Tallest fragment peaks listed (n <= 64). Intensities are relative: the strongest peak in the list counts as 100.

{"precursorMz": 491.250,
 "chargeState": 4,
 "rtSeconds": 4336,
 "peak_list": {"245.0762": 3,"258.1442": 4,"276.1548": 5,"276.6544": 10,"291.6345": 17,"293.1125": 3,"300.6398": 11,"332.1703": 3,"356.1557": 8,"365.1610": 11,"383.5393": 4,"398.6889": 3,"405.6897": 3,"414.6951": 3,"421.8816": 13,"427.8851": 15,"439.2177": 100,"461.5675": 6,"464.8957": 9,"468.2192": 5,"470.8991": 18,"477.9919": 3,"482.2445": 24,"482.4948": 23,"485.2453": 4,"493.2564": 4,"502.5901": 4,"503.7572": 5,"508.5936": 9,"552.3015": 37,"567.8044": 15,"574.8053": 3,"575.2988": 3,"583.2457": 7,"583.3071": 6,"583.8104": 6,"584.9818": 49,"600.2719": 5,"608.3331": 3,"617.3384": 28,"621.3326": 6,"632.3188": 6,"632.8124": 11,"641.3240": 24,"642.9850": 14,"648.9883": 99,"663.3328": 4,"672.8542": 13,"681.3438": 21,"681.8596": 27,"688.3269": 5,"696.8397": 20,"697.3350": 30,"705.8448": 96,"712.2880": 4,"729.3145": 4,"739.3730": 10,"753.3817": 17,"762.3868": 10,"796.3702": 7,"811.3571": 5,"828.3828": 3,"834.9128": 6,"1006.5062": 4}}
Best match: QREADEVKPLDELYEK
Estimated probability: 0.99
Modified residues: none
Monoisotopic mass: 1960.9742 Da
Protein: Sodium channel protein type 8 subunit alpha (Scn8a, Q9WTU3)
Species: Mus musculus
Residues the ladder does not order: Q1-A4, P9-L10, E15-K16
Annotated peaks:
y2+	276.15
y3+	439.22
y4+	552.30
y4++	276.65
y5+	681.34
y6+	796.37
y6++	398.69
y8+	1006.51
y8++	503.76
y9++	567.80
y10++	617.34
y11++	681.86
y12++	739.37
y12+++	493.26
b4+	485.25
b5+	600.27
b5++	300.64
b6+	729.31
b6++	365.16
b7+	828.38
b7++	414.70
b10++	583.81
b11++	641.32
b11+++	427.89
b12++	705.84
b12+++	470.90
b13++	762.39
b13+++	508.59
y2-H2O+	258.14
y5-H2O+	663.33
y5-H2O++	332.17
y10-H2O++	608.33
y11-H2O++	672.85
b4-NH3+	468.22
b5-NH3+	583.25
b5-H2O++	291.63
b6-NH3+	712.29
b6-H2O++	356.16
b7-NH3+	811.36
b7-H2O++	405.69
b10-H2O++	574.81
b10-NH3++	575.30
b11-H2O++	632.32
b11-NH3++	632.81
b12-H2O++	696.84
b12-NH3++	697.34
b13-H2O++	753.38
b14-H2O++	834.91
internal DE	245.08
internal YE	293.11

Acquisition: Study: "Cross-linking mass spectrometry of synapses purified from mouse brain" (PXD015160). The sample derives from Mus musculus. Cross-linking mass spectrometry of mouse hippocampal synaptosomes cross-linked with DSSO to map synaptic protein complexes. Three biologically independent replicates were analysed, each fractionated by strong cation exchange. Sample details: material: hippocampal synaptosomes; treatment: DSSO cross-linking. For digestion, trypsin was used. Note that the data were acquired on LTQ Orbitrap with CID fragmentation.